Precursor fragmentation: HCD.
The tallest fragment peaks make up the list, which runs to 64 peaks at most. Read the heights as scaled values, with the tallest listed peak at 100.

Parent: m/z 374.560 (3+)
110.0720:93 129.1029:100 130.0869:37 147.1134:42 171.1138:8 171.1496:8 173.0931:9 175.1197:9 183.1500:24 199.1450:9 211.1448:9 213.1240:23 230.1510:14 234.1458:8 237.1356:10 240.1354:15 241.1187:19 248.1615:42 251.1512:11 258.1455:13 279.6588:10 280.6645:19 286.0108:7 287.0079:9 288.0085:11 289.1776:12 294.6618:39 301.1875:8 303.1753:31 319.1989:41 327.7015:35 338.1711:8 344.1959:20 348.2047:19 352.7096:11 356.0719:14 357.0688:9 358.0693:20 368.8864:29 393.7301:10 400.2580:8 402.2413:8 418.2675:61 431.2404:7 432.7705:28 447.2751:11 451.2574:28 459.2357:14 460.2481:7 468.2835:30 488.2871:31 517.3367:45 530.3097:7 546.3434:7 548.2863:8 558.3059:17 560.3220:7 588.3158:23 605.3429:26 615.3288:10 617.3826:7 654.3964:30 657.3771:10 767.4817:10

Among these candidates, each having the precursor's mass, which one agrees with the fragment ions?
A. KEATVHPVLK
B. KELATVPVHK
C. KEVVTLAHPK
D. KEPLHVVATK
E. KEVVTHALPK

Option D, KEPLHVVATK.

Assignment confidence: good
Fragment assignments: y1-18 129.1029 | imm(H) 110.0720 | y4 418.2675 | y5 517.3367 | y2 248.1615 | y1 147.1134 | y3 319.1989 | b5-17^2 294.6618 | y1-17 130.0869 | y6^2 327.7015 | b9^2 488.2871 | b5^2 303.1753 | y6 654.3964 | b4 468.2835 | prec-17^3 368.8864 | y8^2 432.7705 | b4-17 451.2574 | b5 605.3429 | internal PL-28 183.1500 | b5-17 588.3158 | b6-17^2 344.1959 | b2-17 241.1187 | internal PLH 348.2047 | b2-18 240.1354 | a2 230.1510 | b2 258.1455 | internal LH 251.1512 | b6^2 352.7096 | internal PLHV 447.2751 | b7-17^2 393.7301 | internal HV 237.1356 | y7 767.4817 | internal VV 199.1450 | internal PL 211.1448 | internal AT 173.0931 | y3-18 301.1875 | y4-18 400.2580 | internal VV-28 171.1496 | b7^2 402.2413 | b3-17 338.1711 | internal VA 171.1138 | internal PLHVVA 617.3826 | internal PLHVV 546.3434